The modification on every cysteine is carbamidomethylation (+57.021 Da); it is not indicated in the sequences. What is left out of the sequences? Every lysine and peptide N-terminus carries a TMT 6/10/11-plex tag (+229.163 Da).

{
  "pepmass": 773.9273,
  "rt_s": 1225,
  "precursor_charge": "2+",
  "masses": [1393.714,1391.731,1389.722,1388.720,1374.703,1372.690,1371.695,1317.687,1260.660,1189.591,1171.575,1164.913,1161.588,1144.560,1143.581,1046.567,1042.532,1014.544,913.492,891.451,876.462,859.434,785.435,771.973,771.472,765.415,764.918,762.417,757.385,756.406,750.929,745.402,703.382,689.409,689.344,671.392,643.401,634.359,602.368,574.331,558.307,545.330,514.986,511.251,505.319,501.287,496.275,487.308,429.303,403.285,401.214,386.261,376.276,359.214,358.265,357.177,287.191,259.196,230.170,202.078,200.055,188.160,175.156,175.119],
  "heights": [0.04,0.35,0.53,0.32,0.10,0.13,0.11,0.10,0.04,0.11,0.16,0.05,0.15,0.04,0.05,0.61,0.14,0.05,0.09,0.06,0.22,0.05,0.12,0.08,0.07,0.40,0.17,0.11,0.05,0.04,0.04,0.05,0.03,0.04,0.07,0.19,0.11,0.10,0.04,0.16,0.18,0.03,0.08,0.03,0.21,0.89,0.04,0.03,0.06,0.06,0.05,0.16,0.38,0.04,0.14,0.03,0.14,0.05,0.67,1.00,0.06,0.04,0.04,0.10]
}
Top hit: GVDGINQEEK - confident
Formula: C60[13C]8H113N15[15N]2O23
Mass error: -0.2 ppm
Bond coverage: 9 of 9
Observed mass: 1545.840 Da
Peptide ends: one end was not made by the enzyme
Stretches of unproven order: none
Fragment annotation:
| m/z | ion |
|---|---|
| 230.17 | cleaved tag |
| 259.20 | a1 |
| 287.19 | b1 |
| 358.27 | a2 |
| 376.28 | y1 |
| 386.26 | b2 |
| 487.31 | y2-H2O |
| 501.29 | b3 |
| 505.32 | y2 |
| 558.31 | b4 |
| 634.36 | y3 |
| 671.39 | b5 |
| 762.42 | y4 |
| 764.92 | precursor-H2O²⁺ |
| 765.42 | precursor-NH3²⁺ |
| 785.44 | b6 |
| 859.43 | y5-NH3 |
| 876.46 | y5 |
| 913.49 | b7 |
| 1014.54 | a8 |
| 1042.53 | b8 |
| 1046.57 | y7 |
| 1143.58 | y8-H2O |
| 1144.56 | y8-NH3 |
| 1161.59 | y8 |
| 1171.58 | b9 |
| 1260.66 | y9 |

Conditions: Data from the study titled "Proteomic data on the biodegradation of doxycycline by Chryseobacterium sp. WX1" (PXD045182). Species of origin: Chryseobacterium sp. P567. Sample details: strain: WX1; material: cells; time: 24 h; medium: doxycycline degradation medium. Proteins were digested with trypsin. Tandem mass spectra were obtained on Orbitrap Exploris 480 by means of HCD fragmentation.